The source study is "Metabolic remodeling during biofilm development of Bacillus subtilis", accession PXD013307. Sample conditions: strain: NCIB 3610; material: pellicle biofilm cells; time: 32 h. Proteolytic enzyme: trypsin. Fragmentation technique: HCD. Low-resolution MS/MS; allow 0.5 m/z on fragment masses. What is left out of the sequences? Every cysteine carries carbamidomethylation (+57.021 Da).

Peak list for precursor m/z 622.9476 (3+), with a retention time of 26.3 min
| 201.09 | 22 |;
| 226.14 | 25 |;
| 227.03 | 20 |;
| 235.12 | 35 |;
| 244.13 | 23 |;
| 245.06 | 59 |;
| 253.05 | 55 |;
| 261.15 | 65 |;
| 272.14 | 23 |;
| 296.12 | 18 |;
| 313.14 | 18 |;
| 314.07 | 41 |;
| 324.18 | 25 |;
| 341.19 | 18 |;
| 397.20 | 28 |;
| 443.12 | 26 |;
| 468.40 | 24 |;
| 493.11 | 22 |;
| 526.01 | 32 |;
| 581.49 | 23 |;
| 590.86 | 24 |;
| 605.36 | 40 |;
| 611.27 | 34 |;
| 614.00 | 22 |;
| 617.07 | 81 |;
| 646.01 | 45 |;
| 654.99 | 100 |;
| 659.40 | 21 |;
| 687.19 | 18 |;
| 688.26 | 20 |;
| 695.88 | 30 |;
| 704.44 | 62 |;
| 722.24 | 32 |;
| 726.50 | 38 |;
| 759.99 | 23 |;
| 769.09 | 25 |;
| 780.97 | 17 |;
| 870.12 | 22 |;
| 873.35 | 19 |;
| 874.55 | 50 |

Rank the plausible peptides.
QSDEVEEDRFFSHNK [almost certain, 99%]

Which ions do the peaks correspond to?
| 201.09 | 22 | ?;
| 226.14 | 25 | ?;
| 227.03 | 20 | ?;
| 235.12 | 35 | ?;
| 244.13 | 23 | y2-NH3;
| 245.06 | 59 | ?;
| 253.05 | 55 | ?;
| 261.15 | 65 | y2;
| 272.14 | 23 | ?;
| 296.12 | 18 | ?;
| 313.14 | 18 | b3-H2O;
| 314.07 | 41 | ?;
| 324.18 | 25 | ?;
| 341.19 | 18 | ?;
| 397.20 | 28 | ?;
| 443.12 | 26 | b4-NH3;
| 468.40 | 24 | y7^2+;
| 493.11 | 22 | ?;
| 526.01 | 32 | y8^2+;
| 581.49 | 23 | y9-H2O^2+;
| 590.86 | 24 | ?;
| 605.36 | 40 | ?;
| 611.27 | 34 | ?;
| 614.00 | 22 | ?;
| 617.07 | 81 | p-H2O^3+;
| 646.01 | 45 | ?;
| 654.99 | 100 | y10^2+;
| 659.40 | 21 | ?;
| 687.19 | 18 | ?;
| 688.26 | 20 | b6;
| 695.88 | 30 | ?;
| 704.44 | 62 | y11^2+;
| 722.24 | 32 | ?;
| 726.50 | 38 | b12-H2O^2+;
| 759.99 | 23 | y12-H2O^2+;
| 769.09 | 25 | y12^2+;
| 780.97 | 17 | ?;
| 870.12 | 22 | y14^2+;
| 873.35 | 19 | ?;
| 874.55 | 50 | ?